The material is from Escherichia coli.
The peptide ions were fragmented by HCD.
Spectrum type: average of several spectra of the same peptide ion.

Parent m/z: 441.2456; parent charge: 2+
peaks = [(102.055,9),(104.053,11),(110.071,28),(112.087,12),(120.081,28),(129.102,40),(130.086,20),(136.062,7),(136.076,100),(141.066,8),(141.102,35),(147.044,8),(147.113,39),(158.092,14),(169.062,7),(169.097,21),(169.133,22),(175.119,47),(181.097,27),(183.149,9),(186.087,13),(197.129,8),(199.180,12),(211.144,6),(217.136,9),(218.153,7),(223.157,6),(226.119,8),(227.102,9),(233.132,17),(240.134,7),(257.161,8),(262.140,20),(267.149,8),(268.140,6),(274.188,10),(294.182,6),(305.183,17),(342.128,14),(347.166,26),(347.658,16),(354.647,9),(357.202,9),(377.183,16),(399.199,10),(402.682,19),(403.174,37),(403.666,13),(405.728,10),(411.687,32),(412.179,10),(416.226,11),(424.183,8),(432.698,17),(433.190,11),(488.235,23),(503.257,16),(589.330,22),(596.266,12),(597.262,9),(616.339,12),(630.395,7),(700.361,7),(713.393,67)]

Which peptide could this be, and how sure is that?
APPLSPGSR (99%)

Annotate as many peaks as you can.
112.087: R-NH3 immonium; 141.102: a2; 158.092: y1-NH3; 169.097: b2; 175.119: y1; 357.202: y7++; 399.199: y4-NH3; 405.728: y8++; 416.226: y4; 503.257: y5; 616.339: y6; 713.393: y7

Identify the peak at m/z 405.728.
At m/z 405.728 the ion is y8++, which denotes the last 8 residues (PPLSPGSR), charge 2+.